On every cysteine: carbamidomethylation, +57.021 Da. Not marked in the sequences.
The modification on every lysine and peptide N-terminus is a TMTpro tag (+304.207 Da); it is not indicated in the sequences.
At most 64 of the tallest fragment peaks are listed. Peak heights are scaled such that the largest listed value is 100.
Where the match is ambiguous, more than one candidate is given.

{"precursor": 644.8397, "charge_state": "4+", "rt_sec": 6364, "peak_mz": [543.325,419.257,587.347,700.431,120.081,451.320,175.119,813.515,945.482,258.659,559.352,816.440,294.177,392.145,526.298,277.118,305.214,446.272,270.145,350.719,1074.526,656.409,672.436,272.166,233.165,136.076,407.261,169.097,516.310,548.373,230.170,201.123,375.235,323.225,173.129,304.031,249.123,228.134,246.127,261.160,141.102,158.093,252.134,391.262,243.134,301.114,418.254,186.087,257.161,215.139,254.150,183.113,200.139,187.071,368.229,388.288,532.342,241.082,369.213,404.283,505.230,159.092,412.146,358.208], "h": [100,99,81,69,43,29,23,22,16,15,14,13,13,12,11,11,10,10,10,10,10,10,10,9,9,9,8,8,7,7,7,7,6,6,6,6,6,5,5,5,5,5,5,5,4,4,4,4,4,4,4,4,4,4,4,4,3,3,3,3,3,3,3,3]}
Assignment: NPAIIFEDANLEECIPATVR
Confidence in the match: 0.99
Next best: none close
Modifications: only the fixed ones; Formula: C107[13C]7H183N27[15N]2O36S; Theoretical neutral mass: 2575.3277 Da; Matched intensity: 83%; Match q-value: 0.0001; Measured neutral mass: 2575.330 Da; Residues the ladder does not order: F6-L11, T18-V19
Peaks accounted for:
120.081  immonium F
141.102  int PA-28
158.093  y1-17
169.097  int PA
173.129  int TV-28
175.119  y1
183.113  int TV-18
186.087  int AN
187.071  int DA
200.139  int NL-28
201.123  int TV
215.139  int LE-28
228.134  int NL
233.165  int IF-28
243.134  int LE
249.123  int FE-28
252.134  int PAT-18
257.161  y2-17
261.160  int IF
270.145  int PAT
272.166  y5^2
277.118  int FE
301.114  int DAN
305.214  whole tag
358.208  y3-17
369.213  int PATV
375.235  y3
391.262  a1
392.145  int FED
419.257  b1
446.272  y4
505.230  int IFED
516.310  b2
526.298  y5-17
543.325  y5
559.352  a3
587.347  b3
656.409  y6
672.436  a4
700.431  b4
813.515  b5
816.440  y7
945.482  y8
1074.526  y9

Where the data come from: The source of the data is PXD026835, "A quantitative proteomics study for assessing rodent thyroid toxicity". Organism: Rattus norvegicus. The protease here was trypsin. Instrument and fragmentation method: Q Exactive HF, HCD.